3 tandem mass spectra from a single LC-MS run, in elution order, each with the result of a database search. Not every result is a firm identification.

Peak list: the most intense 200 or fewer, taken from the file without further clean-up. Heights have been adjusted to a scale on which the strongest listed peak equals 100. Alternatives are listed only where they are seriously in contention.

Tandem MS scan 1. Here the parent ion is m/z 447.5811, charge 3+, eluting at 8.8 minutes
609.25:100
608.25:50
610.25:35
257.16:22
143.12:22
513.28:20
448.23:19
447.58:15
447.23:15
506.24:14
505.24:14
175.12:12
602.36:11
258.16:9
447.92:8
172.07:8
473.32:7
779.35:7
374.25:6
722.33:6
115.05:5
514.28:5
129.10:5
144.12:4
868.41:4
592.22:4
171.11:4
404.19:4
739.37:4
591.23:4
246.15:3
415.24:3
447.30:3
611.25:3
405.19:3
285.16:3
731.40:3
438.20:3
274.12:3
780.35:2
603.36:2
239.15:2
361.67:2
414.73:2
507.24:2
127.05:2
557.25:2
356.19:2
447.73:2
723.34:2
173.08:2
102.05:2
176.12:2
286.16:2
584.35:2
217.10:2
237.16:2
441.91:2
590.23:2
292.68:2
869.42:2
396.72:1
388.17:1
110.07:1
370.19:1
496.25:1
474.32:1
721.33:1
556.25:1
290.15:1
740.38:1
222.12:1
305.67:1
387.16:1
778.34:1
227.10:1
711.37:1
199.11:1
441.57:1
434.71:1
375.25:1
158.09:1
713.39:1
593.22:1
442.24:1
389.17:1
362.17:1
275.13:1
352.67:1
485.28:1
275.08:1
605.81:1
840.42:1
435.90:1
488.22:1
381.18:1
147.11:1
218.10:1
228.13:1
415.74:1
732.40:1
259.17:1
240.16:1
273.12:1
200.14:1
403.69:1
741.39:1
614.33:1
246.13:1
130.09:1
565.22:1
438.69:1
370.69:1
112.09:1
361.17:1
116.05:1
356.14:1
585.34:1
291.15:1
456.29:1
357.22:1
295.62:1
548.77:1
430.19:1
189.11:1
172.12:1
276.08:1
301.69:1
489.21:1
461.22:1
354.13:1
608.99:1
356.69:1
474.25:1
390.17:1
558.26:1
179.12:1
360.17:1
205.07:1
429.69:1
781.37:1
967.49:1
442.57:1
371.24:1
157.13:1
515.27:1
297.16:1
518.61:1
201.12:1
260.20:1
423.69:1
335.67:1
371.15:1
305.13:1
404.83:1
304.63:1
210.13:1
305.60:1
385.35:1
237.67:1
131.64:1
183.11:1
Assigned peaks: 102.05 E immonium, 112.09 R-NH3 immonium, 129.10 y1-H2O, 130.09 y1-NH3, 147.11 y1, 179.12 y3-NH3++, 237.16 y4++, 237.67 y4++ 13C, 356.19 b3, 357.22 y3-NH3, 374.25 y3, 375.25 y3 13C, 441.57 p-H2O+++, 441.91 p-NH3+++, 442.24 p-NH3+++ 13C, 447.58 p+++, 447.92 p+++ 13C, 456.29 y4-NH3, 473.32 y4, 474.32 y4 13C, 605.81 y11-NH3++, 614.33 y11++, 779.35 b7-H2O, 780.35 b7-H2O 13C, 840.42 a8, 868.41 b8, 869.42 b8 13C, 967.49 b9
Call: LQNPTNEAVARK - medium; or LQNPTNAEVARK - very low
Two adjacent residues could be the other way round.
Probable co-eluting peptide: GGGICTNDR/2 at m/z 446.70, with 115.05 b2, 172.07 b3, 175.12 y1, 285.16 b4, 290.15 y2, 388.17 b5, 404.19 y3, 489.21 b6, 505.24 y4, 608.25 y5, 721.33 y6

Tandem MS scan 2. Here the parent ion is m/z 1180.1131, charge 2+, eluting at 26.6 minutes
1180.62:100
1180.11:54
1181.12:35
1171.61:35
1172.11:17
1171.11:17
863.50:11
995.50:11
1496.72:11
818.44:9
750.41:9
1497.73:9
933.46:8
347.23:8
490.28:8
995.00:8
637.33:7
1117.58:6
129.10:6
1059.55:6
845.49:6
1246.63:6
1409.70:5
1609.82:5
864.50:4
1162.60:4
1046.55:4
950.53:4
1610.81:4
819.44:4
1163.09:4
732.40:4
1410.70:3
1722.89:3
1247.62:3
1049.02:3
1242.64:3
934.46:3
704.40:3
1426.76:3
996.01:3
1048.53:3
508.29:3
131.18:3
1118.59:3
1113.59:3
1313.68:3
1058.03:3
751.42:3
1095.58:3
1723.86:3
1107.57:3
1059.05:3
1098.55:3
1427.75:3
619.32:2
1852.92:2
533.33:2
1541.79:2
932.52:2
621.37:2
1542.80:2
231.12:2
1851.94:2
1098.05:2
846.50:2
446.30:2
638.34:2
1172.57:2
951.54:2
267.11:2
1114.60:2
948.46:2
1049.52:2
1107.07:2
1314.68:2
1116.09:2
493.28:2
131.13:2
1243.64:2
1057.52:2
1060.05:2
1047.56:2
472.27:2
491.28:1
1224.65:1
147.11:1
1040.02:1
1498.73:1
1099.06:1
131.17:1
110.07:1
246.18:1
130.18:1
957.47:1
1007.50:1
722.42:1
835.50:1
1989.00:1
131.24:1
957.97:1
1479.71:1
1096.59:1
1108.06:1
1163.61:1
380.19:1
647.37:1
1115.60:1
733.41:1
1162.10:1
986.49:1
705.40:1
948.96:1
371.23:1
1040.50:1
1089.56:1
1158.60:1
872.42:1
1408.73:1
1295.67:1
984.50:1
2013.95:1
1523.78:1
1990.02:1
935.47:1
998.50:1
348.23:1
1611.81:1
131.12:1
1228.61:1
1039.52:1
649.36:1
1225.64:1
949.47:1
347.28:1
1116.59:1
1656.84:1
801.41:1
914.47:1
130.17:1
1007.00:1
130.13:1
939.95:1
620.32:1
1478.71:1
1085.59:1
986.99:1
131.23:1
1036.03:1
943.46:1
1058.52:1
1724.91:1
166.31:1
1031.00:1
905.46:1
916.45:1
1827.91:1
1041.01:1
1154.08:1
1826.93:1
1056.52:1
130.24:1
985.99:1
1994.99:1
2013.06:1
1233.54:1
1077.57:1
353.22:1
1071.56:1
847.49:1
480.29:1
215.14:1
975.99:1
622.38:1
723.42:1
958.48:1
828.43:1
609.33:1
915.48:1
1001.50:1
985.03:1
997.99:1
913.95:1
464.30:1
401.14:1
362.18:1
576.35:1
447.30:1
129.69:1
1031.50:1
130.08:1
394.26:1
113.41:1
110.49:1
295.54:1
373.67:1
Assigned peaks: 110.07 H immonium, 129.10 y1-H2O, 130.08 y1-NH3, 147.11 y1, 215.14 a2, 246.18 y2, 267.11 internal HE, 347.23 y3, 348.23 y3 13C, 353.22 b3-H2O, 362.18 internal HEL-H2O, 371.23 b3, 380.19 internal HEL, 401.14 internal DNGN, 446.30 y4, 447.30 y4 13C, 480.29 a4, 490.28 b4-H2O, 491.28 b4-H2O 13C, 493.28 internal HELL, 508.29 b4, 533.33 y5, 619.32 b5-H2O, 620.32 b5-H2O 13C, 637.33 b5, 638.34 b5 13C, 647.37 y6, 704.40 y7, 705.40 y7 13C, 722.42 a6, 723.42 a6 13C, 732.40 b6-H2O, 733.41 b6-H2O 13C, 750.41 b6, 751.42 b6 13C, 801.41 y8-NH3, 818.44 y8, 819.44 y8 13C, 835.50 a7, 845.49 b7-H2O, 846.50 b7-H2O 13C, 863.50 b7, 864.50 b7 13C, 913.95 b16++, 932.52 b8-H2O, 933.46 y9, 934.46 y9 13C, 935.47 y9 13C2, 948.46 b17-H2O++, 948.96 b17-H2O++ 13C, 950.53 b8, 957.47 b17++, 957.97 b17++ 13C, 958.48 b17++ 13C2, 985.99 y18-H2O++, 986.49 y18-NH3++, 986.99 y18-NH3++ 13C, 995.00 y18++, 995.50 y18++ 13C, 996.01 y18++ 13C2, 997.99 b18-H2O++, 1007.00 b18++, 1007.50 b18++ 13C, 1046.55 y10, 1047.56 y10 13C, 1048.53 b19-H2O++, 1057.52 b19++, 1058.03 b19++ 13C, 1058.52 b19++ 13C2, 1059.05 y19++, 1059.55 y19++ 13C, 1060.05 y19++ 13C2, 1095.58 b9-H2O, 1096.59 b9-H2O 13C, 1098.05 b20-H2O++, 1098.55 b20-H2O++ 13C, 1099.06 b20-H2O++ 13C2, 1107.07 b20++, 1107.57 b20++ 13C, 1108.06 b20++ 13C2, 1113.59 b9, 1114.60 b9 13C, 1115.60 b9 13C2, 1117.58 y11, 1118.59 y11 13C, 1171.11 p-H2O++, 1171.61 p-NH3++, 1172.11 p-NH3++ 13C, 1180.11 p++, 1180.62 p++ 13C, 1181.12 p++ 13C2, 1228.61 y12-H2O, 1242.64 b10, 1243.64 b10 13C, 1246.63 y12, 1247.62 y12 13C, 1295.67 b11-H2O, 1313.68 b11, 1314.68 b11 13C, 1408.73 b12-H2O, 1409.70 y13, 1410.70 y13 13C, 1426.76 b12, 1427.75 b12 13C, 1478.71 y14-H2O, 1479.71 y14-NH3, 1496.72 y14, 1497.73 y14 13C, 1498.73 y14 13C2, 1523.78 b13-H2O, 1541.79 b13, 1542.80 b13 13C, 1609.82 y15, 1610.81 y15 13C, 1611.81 y15 13C2, 1722.89 y16, 1851.94 y17, 1989.00 y18, 1990.02 y18 13C, 1994.99 b18-H2O
Call: ELKHELLSYEAIDNGNSVTVK - high
Mods: none; Molecular formula: C103H167N27O36; Precursor error: +2.1 ppm; Organism: Akkermansia muciniphila

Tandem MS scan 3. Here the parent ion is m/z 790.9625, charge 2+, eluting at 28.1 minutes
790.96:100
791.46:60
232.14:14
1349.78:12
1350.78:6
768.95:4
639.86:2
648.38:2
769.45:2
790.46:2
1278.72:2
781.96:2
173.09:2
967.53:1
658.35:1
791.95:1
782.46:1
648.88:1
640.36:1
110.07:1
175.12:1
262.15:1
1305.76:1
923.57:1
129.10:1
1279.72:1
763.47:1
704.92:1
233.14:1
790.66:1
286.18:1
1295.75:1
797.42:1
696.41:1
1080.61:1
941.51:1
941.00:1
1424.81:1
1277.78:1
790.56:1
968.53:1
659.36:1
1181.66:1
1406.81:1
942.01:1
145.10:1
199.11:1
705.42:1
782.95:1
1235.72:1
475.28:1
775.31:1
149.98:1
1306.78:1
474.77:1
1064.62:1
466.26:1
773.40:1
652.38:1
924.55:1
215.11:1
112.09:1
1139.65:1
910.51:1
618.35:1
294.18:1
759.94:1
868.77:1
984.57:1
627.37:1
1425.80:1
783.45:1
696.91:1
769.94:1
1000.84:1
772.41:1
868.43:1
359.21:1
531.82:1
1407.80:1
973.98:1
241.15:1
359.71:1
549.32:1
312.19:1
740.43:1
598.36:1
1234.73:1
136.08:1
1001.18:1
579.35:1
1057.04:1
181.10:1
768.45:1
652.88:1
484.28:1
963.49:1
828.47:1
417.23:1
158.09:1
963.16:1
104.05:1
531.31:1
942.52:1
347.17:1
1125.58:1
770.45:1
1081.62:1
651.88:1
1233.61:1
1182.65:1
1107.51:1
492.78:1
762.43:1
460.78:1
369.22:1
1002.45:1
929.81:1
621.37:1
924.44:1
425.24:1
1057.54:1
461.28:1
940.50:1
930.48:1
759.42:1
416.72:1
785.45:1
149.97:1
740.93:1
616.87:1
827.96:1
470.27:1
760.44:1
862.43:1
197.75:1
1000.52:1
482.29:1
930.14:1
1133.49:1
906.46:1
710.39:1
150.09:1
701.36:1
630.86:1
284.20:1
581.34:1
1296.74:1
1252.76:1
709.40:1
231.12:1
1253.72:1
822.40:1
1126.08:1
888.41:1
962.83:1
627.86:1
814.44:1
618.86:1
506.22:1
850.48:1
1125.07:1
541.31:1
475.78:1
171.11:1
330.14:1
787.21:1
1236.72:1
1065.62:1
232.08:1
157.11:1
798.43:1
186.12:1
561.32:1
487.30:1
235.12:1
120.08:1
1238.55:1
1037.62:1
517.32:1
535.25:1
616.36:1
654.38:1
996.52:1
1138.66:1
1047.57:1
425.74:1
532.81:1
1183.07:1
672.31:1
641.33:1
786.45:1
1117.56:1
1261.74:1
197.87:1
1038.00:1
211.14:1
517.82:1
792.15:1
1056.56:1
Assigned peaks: 112.09 R-NH3 immonium, 145.10 a2, 157.11 y1-H2O, 158.09 y1-NH3, 171.11 internal IG, 173.09 b2, 175.12 y1, 181.10 internal PT-H2O, 199.11 internal PT, 211.14 internal LP, 215.11 y2-NH3, 232.14 y2, 233.14 y2 13C, 284.20 internal IGI, 286.18 b3, 294.18 internal LPT-H2O, 312.19 internal LPT, 330.14 y3-NH3, 347.17 y3, 369.22 internal PTIG, 466.26 b5-H2O, 484.28 b5, 492.78 y9++, 579.35 b6-H2O, 639.86 y12-NH3++, 640.36 y12-NH3++ 13C, 641.33 y6-NH3, 648.38 y12++, 648.88 y12++ 13C, 654.38 b7, 658.35 y6, 659.36 y6 13C, 696.41 y13-NH3++, 696.91 y13-NH3++ 13C, 704.92 y13++, 705.42 y13++ 13C, 781.96 p-H2O++, 782.46 p-H2O++ 13C, 790.96 p++, 791.46 p++ 13C, 797.42 y7-NH3, 798.43 y7-NH3 13C, 910.51 y8-NH3, 923.57 b9, 967.53 y9-NH3, 968.53 y9-NH3 13C, 1080.61 y10-NH3, 1081.62 y10-NH3 13C, 1181.66 y11-NH3, 1278.72 y12-NH3, 1279.72 y12-NH3 13C, 1295.75 y12, 1296.74 y12 13C, 1349.78 b13, 1350.78 b13 13C, 1406.81 b14, 1407.80 b14 13C
Call: TALPTIGIRPTIDGR - high
Mods: none; Molecular formula: C69H121N21O21; Precursor error: +3.7 ppm; Organism: Akkermansia muciniphila
Probable co-eluting peptide: GTIRGDFGTDSMMNICHASDSR/3 at m/z 791.01, with 262.15 y2, 535.25 y5, 672.31 y6, 775.31 y7, 888.41 y8, 1107.51 b11, 1133.49 y10, 1238.55 b12

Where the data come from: The sample material stems from Akkermansia muciniphila ATCC BAA-835. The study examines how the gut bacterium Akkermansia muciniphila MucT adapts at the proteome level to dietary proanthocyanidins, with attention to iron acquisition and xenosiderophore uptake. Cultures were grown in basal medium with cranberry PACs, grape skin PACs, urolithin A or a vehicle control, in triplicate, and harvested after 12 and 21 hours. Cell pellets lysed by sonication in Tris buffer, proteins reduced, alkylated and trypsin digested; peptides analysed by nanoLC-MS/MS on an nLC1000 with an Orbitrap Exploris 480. Proteins were subjected to digestion with trypsin. Instrument: Orbitrap Exploris 480 (fragmentation by HCD).